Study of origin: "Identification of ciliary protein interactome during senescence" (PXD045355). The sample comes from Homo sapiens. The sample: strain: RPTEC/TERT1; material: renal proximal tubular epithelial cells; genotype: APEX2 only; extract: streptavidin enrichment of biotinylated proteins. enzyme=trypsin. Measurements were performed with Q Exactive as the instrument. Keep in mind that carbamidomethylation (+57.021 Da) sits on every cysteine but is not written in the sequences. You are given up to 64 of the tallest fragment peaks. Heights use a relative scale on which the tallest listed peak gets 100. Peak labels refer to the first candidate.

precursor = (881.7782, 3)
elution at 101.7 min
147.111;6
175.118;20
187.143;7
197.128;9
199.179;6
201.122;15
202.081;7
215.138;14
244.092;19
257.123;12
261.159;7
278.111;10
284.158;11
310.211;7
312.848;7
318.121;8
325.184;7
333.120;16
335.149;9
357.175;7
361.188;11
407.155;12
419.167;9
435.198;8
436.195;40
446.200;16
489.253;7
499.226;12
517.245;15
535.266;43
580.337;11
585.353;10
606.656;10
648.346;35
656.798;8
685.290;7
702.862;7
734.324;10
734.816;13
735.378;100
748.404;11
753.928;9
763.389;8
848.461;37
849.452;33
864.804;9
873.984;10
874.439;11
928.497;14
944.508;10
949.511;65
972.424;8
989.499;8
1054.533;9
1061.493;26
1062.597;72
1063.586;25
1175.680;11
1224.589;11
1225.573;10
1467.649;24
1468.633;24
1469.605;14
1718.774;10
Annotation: 175.118 = y(1) | 335.149 = y(2) | 436.195 = y(3) | 535.266 = y(4) | 648.346 = y(5) | 735.378 = y(6) | 848.461 = y(7) | 949.511 = y(8) | 1062.597 = y(9) | 1175.680 = y(10) | 202.081 = b(3) | 333.120 = b(4) | 446.200 = b(5) | 517.245 = b(6) | 1061.493 = b(12) | 1467.649 = b(15) | 318.121 = y(2)-NH3 | 419.167 = y(3)-NH3 | 1054.533 = y(19)-H2O 2+ | 499.226 = b(6)-H2O | 685.290 = b(8)-H2O | 187.143 = IT-CO internal | 197.128 = IT-H2O internal | 201.122 = SL internal | 215.138 = IT internal | 244.092 = NE internal | 278.111 = YN internal | 357.175 = NEI internal | 407.155 = YNE internal
Sequences that fit:
1) GSGMIAGESSLAYNEIITISLVTCR at M+1, probable, 90%
Molecular formula: C112H188N30O39S2
Monoisotopic mass: 2641.3091 Da
Intensity explained: 64%
Cleavages seen: 15 of 24
Measured neutral mass: 2642.313 Da (M+1 peak)
Order taken from the database: G1-G3, G7-A12, Y13-E15